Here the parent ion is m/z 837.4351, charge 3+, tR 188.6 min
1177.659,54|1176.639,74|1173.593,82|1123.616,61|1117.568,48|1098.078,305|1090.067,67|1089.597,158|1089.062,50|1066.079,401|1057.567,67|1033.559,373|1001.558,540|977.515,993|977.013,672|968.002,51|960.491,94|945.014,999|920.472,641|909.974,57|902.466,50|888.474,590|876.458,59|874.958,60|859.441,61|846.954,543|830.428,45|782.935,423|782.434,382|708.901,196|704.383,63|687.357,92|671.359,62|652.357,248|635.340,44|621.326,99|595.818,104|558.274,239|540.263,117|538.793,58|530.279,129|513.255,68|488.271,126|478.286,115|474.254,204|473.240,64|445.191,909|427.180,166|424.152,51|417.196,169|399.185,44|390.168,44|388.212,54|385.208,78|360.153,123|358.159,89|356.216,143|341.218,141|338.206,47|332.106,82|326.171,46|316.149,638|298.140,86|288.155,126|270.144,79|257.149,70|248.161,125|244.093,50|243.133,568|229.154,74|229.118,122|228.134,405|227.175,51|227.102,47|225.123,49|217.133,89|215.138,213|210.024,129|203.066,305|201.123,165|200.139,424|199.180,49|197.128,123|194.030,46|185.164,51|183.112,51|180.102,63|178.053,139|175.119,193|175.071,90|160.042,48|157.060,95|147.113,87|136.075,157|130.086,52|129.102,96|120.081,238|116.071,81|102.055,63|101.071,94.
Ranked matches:
- SDIEILM(ox)EFLLNVTTAPEFRR	99%
Modifications: oxidation on M7; Monoisotopic mass: 2509.2887 Da; Precursor error: -2.1 ppm; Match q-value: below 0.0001
Peak labels: 102.055 -> E immonium; 120.081 -> F immonium; 175.071 -> a2; 175.119 -> y1; 183.112 -> internal VT-H2O; 199.180 -> internal IL-CO; 200.139 -> internal LN-CO; 201.123 -> internal VT; 203.066 -> b2; 215.138 -> internal IE-CO; 225.123 -> internal IE-H2O; 227.102 -> internal PE; 227.175 -> internal IL; 228.134 -> internal LN; 229.118 -> internal DI; 243.133 -> internal IE; 270.144 -> internal TAP; 288.155 -> a3; 298.140 -> b3-H2O; 316.149 -> b3; 338.206 -> internal IEI-H2O; 341.218 -> internal LLN; 356.216 -> internal IEI; 358.159 -> internal DIE; 388.212 -> y6^2; 390.168 -> internal LM(ox)E; 399.185 -> internal TAPE; 417.196 -> a4; 424.152 -> internal M(ox)EF; 427.180 -> b4-H2O; 445.191 -> b4; 478.286 -> y3; 530.279 -> y9-NH3^2; 538.793 -> y9^2; 540.263 -> b5-H2O; 558.274 -> b5; 595.818 -> y10^2; 652.357 -> y11^2; 671.359 -> b6; 687.357 -> y5-NH3; 704.383 -> y5; 708.901 -> y12^2; 782.434 -> y13^2; 782.935 -> y13^2 13C; 846.954 -> y14^2; 859.441 -> y7-NH3; 876.458 -> y7; 888.474 -> y15-CH4SO^2; 920.472 -> y15^2; 945.014 -> y16-CH4SO^2; 960.491 -> y8-NH3; 968.002 -> y16-H2O^2; 977.013 -> y16^2; 977.515 -> y8; 1001.558 -> y17-CH4SO^2; 1033.559 -> y17^2; 1066.079 -> y18-CH4SO^2; 1089.062 -> y18-H2O^2; 1098.078 -> y18^2; 1173.593 -> y10-NH3

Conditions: The study's record names Homo sapiens and Mus musculus. Recorded for this sample: material: heart; time: adult (90 days); extract: mitochondria-enriched protein extract. The protease here was trypsin. Spectrometer: Q Exactive.